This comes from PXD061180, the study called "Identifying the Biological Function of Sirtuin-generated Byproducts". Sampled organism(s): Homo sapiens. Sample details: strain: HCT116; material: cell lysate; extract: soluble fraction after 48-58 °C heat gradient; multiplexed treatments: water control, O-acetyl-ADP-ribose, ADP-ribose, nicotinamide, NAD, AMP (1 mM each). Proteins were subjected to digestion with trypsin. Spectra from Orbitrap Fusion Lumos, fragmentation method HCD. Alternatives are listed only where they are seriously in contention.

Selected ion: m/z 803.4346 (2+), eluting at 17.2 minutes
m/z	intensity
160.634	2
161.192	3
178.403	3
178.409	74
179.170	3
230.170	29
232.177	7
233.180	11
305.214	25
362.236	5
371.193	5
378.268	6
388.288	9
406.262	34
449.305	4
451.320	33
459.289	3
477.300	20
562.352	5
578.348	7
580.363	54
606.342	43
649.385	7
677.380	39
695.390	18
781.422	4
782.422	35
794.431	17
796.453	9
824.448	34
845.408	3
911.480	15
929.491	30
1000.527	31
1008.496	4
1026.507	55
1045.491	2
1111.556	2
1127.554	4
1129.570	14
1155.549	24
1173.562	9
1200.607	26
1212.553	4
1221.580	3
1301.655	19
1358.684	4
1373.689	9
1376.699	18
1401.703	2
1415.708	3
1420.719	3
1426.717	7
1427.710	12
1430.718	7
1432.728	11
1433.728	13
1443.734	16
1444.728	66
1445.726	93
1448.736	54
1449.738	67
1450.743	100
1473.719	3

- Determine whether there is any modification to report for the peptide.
  Yes, as follows: a TMTpro tag on the N-terminus and a TMTpro tag on K9.

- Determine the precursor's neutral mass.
  First m/z − 1.00728, then × 2: 1604.855 Da.

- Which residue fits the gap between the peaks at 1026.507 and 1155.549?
  The residue matching the gap of 129.042 is glutamate (E), residue mass 129.043.

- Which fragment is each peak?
  - y1 +K[TMTpro], 451.320
- y2 +E, 580.363
- y3 +D, 695.390
- y4 +S, 782.422
- y5 +F, 929.491
- y6 +A, 1000.527
- y7 +E, 1129.570
- y8 +A, 1200.607
- b1 +[TMTpro]-T, 406.262
- b2 +A, 477.300
- b3 +E, 606.342
- b4 +A, 677.380
- b5 +F, 824.448
- b6 +S, 911.480
- b7 +D, 1026.507
- b8 +E, 1155.549
- y2-H2O, 562.352
- y7-H2O, 1111.556
- b2-H2O, 459.289
- b7-H2O, 1008.496
- a1, 378.268
- a2, 449.305
- a3, 578.348
- a4, 649.385
- a5, 796.453
- a8, 1127.554
- parent-H2O²⁺, 794.431
- whole tag, 305.214

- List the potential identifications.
  [TMTpro]-TAEAFSDEK[TMTpro]
Est. probability: 0.99

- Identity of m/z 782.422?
  Identity of m/z 782.422: y4 - the last 4 residues (SDEK), charge 1+.

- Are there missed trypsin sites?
  Zero.

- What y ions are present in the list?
  y1, y2, y3, y4, y5, y6, y7 and y8.